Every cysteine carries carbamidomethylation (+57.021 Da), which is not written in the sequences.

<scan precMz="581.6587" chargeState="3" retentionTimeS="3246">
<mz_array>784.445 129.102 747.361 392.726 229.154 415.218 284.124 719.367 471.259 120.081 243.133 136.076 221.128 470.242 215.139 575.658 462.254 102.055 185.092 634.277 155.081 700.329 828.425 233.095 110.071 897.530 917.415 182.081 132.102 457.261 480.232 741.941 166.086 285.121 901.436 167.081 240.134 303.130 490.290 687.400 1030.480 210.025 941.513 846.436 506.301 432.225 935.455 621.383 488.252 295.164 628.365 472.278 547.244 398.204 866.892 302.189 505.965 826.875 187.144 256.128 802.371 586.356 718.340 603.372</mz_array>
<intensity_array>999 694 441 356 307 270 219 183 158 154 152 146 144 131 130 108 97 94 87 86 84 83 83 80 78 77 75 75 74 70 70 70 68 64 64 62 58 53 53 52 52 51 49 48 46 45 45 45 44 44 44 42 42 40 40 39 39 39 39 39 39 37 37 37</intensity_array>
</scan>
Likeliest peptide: EMKVTEKIPVRHLY
Posterior probability: 0.99
Modifications: none; Theoretical neutral mass: 1741.9549 Da; Error: -0.4 ppm; Matched intensity: 40%; Bonds covered: 8 of 13; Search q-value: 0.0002; Species: Homo sapiens; Precursor neutral mass: 1741.954 Da
Ions assigned: [(182.081, "y1+"), (295.164, "y2+"), (432.225, "y3+"), (784.445, "y6+"), (392.726, "y6++"), (897.530, "y7+"), (628.365, "y10++"), (741.941, "y12++"), (488.252, "b4+"), (718.340, "b6+"), (846.436, "b7+"), (470.242, "b4-H2O+"), (700.329, "b6-H2O+"), (828.425, "b7-H2O+"), (941.513, "b8-H2O+"), (471.259, "b8-H2O++"), (102.055, "a1+"), (233.095, "a2+"), (575.658, "precursor-H2O+++"), (472.278, "int(TEKI)"), (490.290, "int(PVRH)"), (603.372, "int(PVRHL)"), (110.071, "immonium H"), (136.076, "immonium Y")]

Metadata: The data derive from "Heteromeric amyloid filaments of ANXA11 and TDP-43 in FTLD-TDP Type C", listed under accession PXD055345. Origin (species): Homo sapiens. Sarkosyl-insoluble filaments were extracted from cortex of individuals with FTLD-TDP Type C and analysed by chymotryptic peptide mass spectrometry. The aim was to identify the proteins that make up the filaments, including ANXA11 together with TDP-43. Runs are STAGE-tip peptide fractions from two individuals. Sample conditions: material: prefrontal cortex, sarkosyl-insoluble filament extract; clinical group: FTLD-TDP type C; extract: sarkosyl-insoluble, chymotrypsin digest; fraction: 1. Proteolysis was carried out with chymotrypsin. The fragmentation method was HCD, and the measurements were made on Q Exactive Plus.